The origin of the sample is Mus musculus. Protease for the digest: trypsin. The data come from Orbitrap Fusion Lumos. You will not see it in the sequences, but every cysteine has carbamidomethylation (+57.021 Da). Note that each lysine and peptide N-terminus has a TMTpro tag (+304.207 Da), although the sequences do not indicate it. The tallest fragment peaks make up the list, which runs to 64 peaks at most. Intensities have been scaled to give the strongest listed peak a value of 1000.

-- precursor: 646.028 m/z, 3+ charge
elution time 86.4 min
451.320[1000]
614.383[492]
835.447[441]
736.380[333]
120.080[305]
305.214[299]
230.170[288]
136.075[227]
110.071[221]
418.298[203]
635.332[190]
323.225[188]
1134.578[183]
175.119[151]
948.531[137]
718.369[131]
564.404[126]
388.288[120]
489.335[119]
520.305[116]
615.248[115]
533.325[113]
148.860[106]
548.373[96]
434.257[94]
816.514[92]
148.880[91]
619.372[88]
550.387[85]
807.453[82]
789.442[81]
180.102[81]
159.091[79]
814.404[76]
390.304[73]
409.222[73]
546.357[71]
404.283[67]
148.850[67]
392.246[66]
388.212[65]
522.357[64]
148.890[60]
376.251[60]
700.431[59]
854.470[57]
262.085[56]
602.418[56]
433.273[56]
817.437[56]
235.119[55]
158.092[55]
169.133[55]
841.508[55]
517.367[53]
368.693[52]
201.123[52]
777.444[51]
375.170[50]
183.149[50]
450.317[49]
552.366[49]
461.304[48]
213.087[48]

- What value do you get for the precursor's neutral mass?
  1935.062 Da, found by subtracting 1.00728 from the m/z and multiplying the difference by 3.

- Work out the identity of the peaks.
  451.32 -> y1, 614.38 -> y2, 841.51 -> y4, 392.25 -> b1, 520.31 -> b2, 635.33 -> b3, 736.38 -> b4, 835.45 -> b5, 948.53 -> b6, 718.37 -> b4-H2O, 817.44 -> b5-H2O, 807.45 -> a5, 375.17 -> LM(+15.99)N internal, 136.08 -> imm Y, 305.21 -> whole tag

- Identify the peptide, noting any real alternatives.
  SQDTVLM(+15.99)NLYK, probability 0.99

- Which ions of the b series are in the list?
  b1, b2, b3, b4, b5 and b6.

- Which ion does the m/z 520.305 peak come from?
  The ion b2 gives the peak at m/z 520.305; it corresponds to the first 2 residues (SQ), charge 1+.

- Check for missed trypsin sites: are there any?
  Missed cleavages: none.